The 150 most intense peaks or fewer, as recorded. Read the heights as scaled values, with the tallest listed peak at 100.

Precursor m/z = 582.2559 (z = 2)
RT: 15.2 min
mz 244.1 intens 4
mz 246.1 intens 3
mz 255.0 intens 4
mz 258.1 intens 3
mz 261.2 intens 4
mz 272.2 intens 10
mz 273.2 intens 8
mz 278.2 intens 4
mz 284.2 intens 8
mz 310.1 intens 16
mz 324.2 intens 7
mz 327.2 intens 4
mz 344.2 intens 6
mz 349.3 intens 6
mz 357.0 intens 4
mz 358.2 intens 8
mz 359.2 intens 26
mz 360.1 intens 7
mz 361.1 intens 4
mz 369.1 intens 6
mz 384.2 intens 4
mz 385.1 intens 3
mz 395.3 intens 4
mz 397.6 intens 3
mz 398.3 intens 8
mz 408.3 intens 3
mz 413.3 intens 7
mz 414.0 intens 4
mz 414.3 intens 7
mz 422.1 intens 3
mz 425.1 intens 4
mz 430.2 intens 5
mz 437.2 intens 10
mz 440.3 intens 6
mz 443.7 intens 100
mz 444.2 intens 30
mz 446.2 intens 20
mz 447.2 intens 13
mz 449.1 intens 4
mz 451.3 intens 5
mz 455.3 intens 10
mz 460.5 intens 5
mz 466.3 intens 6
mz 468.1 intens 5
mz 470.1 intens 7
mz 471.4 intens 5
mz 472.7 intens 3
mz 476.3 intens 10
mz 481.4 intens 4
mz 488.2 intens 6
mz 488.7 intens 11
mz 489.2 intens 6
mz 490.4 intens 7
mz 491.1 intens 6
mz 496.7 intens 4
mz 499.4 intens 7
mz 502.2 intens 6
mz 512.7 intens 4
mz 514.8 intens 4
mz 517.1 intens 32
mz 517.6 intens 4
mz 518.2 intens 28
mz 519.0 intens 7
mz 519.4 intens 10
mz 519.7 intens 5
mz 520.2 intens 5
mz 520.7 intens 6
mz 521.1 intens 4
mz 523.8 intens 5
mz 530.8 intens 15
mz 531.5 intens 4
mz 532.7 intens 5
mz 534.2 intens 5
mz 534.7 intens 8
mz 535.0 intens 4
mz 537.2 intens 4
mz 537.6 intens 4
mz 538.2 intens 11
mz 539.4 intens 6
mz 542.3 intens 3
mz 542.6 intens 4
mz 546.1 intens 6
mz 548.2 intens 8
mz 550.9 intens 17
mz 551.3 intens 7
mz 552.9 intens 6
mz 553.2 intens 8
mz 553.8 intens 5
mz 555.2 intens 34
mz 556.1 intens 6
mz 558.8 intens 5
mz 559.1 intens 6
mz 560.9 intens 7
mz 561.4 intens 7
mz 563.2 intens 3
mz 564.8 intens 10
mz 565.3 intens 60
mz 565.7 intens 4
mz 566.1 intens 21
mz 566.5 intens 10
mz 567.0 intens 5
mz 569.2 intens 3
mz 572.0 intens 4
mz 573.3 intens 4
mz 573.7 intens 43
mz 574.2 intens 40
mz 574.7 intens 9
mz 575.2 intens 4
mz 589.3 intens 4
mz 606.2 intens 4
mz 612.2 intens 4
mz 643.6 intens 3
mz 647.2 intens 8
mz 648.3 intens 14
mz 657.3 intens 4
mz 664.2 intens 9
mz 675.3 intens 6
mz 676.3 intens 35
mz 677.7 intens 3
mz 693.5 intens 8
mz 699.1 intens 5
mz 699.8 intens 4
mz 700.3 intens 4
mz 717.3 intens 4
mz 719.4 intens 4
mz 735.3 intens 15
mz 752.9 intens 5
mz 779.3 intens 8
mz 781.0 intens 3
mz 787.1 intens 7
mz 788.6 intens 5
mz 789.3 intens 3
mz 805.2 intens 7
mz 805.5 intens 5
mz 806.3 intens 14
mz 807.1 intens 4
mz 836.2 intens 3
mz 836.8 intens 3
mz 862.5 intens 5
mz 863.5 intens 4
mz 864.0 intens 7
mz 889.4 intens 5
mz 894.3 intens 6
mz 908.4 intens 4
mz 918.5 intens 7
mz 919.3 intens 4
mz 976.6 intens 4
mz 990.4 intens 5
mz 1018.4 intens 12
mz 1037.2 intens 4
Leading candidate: MGGGGESAASSPR
Conf.: probable, 90%
Modified residues: none | Molecular formula: C44H74N16O19S | Mass error: -5.5 ppm | Intensity explained: 15% | Bond coverage: 6 of 12 | From protein: ATPase F1/V1/A1 complex alpha/beta subunit nucleotide-binding domain-containing protein (AB1Y20_011074, A0AB34INF8) | Order not fixed by the main ion series: M1-G3, G4-E6, S7-A8, P12-R13
Ion assignments: 272.2 [y2+]; 359.2 [y3+]; 446.2 [y4+]; 517.1 [y5+]; 675.3 [y7+]; 246.1 [b3+]; 647.2 [b8+]; 805.2 [b10+]; 573.7 [p-H2O++]; 574.2 [p-NH3++]

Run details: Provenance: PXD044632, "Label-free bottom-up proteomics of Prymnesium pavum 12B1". Sample species: Prymnesium parvum. The proteins were cleaved with trypsin. The peptide ions were fragmented by CID; the mass spectrometer was Orbitrap Fusion. Fragment masses are of low resolution, good to about 0.5 m/z.